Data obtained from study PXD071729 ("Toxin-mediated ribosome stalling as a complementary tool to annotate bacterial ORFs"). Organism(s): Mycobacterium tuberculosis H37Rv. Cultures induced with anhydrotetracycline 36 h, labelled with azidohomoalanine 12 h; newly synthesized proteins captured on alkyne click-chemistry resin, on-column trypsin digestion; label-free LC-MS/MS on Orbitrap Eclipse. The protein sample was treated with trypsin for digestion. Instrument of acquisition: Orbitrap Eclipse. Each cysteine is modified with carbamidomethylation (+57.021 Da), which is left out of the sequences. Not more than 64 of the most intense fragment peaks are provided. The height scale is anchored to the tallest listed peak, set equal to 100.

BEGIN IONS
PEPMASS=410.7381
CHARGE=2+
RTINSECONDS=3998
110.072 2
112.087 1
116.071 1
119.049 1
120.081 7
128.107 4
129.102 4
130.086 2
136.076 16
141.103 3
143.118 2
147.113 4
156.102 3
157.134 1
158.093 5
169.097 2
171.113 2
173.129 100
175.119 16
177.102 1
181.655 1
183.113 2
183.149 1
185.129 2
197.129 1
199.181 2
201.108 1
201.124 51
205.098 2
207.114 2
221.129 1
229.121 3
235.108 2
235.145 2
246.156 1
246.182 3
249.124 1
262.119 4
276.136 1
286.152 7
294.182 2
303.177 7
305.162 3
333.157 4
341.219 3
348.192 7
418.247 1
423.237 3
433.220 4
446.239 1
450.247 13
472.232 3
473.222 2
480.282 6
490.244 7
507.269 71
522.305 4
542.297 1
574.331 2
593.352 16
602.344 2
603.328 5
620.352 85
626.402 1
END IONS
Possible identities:
* SIIGFGAR - 99%
PTMs: none; Calculated monoisotopic mass: 819.4603 Da; Error: +1.7 ppm; Matched intensity: 76%; Bonds covered: 6 of 7; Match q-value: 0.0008; From protein: Mannose-1-phosphate guanylyltransferase (manB, L7N6A5); Protein positions: 305-312; Species: Mycobacterium tuberculosis; Precursor neutral mass: 819.462 Da
Identified fragments: 112.087 = Imm-R-NH3, 120.081 = Imm-F, 143.118 = internal IG-CO, 158.093 = y(1)-NH3, 171.113 = internal IG, 173.129 = a(2), 175.119 = y(1), 177.102 = internal GF-CO, 183.113 = b(2)-H2O, 201.124 = b(2), 205.098 = internal GF, 246.156 = y(2), 262.119 = internal GFG, 276.136 = internal FGA, 286.152 = y(3)-NH3, 303.177 = y(3), 333.157 = internal GFGA, 433.220 = y(4)-NH3, 450.247 = y(4), 490.244 = y(5)-NH3, 507.269 = y(5), 603.328 = y(6)-NH3, 620.352 = y(6)